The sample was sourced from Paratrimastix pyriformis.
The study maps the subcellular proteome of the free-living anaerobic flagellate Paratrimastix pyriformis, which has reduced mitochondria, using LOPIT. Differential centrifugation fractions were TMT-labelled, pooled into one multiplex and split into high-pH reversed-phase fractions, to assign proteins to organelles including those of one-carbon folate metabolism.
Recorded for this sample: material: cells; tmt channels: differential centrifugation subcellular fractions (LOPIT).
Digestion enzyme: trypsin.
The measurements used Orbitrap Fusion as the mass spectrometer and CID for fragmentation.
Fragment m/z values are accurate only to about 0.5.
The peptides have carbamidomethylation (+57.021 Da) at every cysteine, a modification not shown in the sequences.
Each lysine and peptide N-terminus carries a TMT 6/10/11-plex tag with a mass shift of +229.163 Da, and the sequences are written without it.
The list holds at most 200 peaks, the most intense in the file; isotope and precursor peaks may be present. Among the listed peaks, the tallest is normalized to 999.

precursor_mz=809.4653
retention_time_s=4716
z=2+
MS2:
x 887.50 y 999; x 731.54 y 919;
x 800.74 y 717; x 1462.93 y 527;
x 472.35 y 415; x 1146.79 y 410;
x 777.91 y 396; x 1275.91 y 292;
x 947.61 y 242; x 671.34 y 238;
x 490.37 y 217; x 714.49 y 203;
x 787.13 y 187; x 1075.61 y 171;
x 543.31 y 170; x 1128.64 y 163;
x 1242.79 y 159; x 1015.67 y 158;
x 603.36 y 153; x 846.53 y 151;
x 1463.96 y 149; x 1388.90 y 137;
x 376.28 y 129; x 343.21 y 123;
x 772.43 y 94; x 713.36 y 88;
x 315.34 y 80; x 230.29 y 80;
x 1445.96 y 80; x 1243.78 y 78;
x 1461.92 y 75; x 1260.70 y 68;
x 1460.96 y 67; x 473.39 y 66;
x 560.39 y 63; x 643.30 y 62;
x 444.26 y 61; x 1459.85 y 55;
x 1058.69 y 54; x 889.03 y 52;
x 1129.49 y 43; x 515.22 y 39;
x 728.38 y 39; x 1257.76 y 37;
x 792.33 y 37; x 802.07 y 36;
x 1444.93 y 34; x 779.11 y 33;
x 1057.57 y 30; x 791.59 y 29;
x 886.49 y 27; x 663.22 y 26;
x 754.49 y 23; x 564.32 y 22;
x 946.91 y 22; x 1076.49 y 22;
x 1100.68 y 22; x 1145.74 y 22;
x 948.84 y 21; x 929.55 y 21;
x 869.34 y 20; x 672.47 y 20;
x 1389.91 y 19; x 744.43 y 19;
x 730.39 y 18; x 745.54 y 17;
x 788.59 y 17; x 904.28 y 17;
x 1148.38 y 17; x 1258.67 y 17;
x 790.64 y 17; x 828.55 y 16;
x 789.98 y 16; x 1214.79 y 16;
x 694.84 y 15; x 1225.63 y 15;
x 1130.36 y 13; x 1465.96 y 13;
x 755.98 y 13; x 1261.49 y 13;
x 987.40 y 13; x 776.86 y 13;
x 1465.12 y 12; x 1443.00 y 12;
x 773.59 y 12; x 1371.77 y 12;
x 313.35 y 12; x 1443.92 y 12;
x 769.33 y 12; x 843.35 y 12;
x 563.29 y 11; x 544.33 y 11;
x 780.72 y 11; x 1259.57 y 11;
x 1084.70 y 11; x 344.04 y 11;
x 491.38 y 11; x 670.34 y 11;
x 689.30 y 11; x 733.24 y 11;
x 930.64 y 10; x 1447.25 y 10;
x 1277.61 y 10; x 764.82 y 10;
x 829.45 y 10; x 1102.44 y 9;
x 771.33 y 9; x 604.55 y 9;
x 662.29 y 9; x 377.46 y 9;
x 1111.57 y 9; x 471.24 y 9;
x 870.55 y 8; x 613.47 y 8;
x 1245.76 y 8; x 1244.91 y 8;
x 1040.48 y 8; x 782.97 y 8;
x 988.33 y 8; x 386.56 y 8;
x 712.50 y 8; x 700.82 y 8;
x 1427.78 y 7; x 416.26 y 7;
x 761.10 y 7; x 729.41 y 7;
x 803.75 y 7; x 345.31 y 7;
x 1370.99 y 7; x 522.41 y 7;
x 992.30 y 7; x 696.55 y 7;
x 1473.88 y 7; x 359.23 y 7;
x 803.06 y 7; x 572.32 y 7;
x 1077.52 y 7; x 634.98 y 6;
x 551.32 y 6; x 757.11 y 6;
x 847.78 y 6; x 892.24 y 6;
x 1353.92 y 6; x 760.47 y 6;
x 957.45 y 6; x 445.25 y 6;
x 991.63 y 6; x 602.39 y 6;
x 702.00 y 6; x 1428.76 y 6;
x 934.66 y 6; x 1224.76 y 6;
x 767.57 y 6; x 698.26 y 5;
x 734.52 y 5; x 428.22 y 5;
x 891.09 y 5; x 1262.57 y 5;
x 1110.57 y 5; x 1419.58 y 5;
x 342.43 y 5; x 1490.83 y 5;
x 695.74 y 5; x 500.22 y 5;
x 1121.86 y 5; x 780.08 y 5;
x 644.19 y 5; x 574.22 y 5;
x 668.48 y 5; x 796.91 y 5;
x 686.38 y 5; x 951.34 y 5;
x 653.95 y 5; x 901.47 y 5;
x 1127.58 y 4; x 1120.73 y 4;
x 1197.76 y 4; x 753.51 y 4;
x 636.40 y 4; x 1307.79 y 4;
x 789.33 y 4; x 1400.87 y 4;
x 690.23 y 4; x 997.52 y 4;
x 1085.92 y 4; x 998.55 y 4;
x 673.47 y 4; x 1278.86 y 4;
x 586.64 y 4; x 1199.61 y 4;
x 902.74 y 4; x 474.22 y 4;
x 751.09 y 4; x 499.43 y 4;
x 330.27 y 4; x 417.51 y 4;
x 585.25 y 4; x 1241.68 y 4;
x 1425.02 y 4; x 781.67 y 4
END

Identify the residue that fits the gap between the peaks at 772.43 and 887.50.
Peak-to-peak difference 115.07; matches aspartate (D), residue mass 115.03.

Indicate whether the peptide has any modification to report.
No modifications to list.

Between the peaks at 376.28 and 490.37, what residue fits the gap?
The interval measures 114.09 and matches asparagine (N), residue mass 114.04.

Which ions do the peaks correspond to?
a1 (315.34), b1 (343.21), y1 (376.28), y1 iso1 (377.46), a2 (444.26), b2 (472.35), y2 (490.37), y2 iso1 (491.38), b3 (543.31), b3 iso1 (544.33), y3 (603.36), y3 iso1 (604.55), b4 (671.34), b4 iso1 (672.47), y4-NH3 (714.49), y4 (731.54), b5-H2O (754.49), b5 (772.43), b5 iso1 (773.59), precursor-H2O^2+ (800.74), y5 (846.53), b6 (887.50), y6-H2O (929.55), y6-H2O iso1 (930.64), y6 (947.61), b7 (1015.67), y7-H2O (1057.57), y7-NH3 (1058.69), y7 (1075.61), y7 iso1 (1076.49), a8 (1100.68), b8 (1128.64), b8 iso1 (1129.49), y8 (1146.79), b9 (1242.79), b9 iso1 (1243.78), y9-H2O (1257.76), y9-H2O iso1 (1258.67), y9 (1275.91)

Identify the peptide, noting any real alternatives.
LEAQTDQLNK, probability 0.99

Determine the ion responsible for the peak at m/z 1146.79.
At m/z 1146.79 the ion is y8, which denotes the last 8 residues (AQTDQLNK), charge 1+.

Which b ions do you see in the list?
b1, b2, b3, b4, b5, b6, b7, b8 and b9.